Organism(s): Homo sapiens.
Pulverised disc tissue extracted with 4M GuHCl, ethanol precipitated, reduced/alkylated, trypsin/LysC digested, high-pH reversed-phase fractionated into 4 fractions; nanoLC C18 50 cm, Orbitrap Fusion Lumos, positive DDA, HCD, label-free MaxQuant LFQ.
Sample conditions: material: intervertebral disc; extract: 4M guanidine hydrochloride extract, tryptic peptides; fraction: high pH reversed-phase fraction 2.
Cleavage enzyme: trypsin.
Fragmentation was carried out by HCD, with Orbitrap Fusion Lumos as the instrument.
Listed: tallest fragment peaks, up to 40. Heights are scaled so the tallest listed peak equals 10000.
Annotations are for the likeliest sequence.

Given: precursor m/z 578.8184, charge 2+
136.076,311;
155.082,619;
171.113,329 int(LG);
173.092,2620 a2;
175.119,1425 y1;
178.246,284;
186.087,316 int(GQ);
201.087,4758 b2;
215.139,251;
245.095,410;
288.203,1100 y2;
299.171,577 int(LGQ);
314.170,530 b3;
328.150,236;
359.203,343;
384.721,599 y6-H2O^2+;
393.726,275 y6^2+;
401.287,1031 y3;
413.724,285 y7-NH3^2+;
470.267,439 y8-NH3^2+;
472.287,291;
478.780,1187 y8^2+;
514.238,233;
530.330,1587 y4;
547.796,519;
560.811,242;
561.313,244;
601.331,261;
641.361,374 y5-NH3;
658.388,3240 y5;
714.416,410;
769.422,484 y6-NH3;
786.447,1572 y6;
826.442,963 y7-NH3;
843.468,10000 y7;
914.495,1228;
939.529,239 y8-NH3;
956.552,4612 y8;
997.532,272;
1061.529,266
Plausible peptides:
#1 AELGQQELLR (prob. 99%)
Formula: C49H85N15O17 | Matched intensity: 86% | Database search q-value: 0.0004 | Taxon: Homo sapiens | Neutral mass: 1155.622 Da | Cleavage: one end was not made by the enzyme | Residues the ladder does not order: A1-E2